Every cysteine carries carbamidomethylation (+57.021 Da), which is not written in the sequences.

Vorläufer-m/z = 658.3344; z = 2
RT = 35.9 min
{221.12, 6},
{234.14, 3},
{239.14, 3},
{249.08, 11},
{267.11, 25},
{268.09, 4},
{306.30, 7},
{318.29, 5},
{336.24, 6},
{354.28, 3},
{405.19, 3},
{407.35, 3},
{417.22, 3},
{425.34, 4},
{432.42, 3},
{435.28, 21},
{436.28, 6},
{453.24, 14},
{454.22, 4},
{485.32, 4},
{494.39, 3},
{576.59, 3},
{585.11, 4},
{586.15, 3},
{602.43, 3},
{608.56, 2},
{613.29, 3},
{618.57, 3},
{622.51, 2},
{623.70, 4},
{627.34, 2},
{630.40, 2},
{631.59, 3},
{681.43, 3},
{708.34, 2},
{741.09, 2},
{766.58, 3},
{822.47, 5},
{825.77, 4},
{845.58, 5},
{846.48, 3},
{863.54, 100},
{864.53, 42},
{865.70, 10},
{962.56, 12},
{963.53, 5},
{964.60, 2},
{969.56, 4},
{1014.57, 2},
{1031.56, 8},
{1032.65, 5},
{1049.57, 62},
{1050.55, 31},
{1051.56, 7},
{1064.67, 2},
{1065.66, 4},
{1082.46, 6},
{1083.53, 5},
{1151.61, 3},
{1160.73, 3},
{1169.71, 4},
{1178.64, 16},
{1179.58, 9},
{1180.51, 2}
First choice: HESVPSANFLSK
Confidence: 99%
Theoretical neutral mass: 1314.6568 Da; Mass error: -2.0 ppm; Share of listed intensity explained: 77%; Cleavages seen: 10 of 11; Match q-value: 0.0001; Precursor neutral mass: 1314.654 Da; Stretches of unproven order: S6-A7
Ions assigned: y(8) 863.54; y(10) 1049.57; y(8) iso1 864.53; y(10) iso1 1050.55; b(2) 267.11; b(4)-H2O 435.28; y(11) 1178.64; b(4) 453.24; y(9) 962.56; b(2)-H2O 249.08; y(11) iso1 1179.58; y(10)-H2O 1031.56; b(3)-H2O 336.24; b(10) 1082.46; b(4)-H2O iso1 436.28; y(9) iso1 963.53; b(10) iso1 1083.53; b(8) 822.47; b(9) 969.56; b(11) 1169.71; a(4) 425.34; b(4) iso1 454.22; b(11)-H2O 1151.61; y(7) 766.58; y(2) 234.14; a(2) 239.14; b(3) 354.28; y(4) 494.39; b(7) 708.34

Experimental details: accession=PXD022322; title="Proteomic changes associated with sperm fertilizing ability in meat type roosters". The sample is from Gallus gallus. Conditions of this sample: material: spermatozoa. Proteolysis was carried out with trypsin. MS used: LTQ Orbitrap Velos. Fragments were measured at unit resolution, so match them within 0.5 m/z.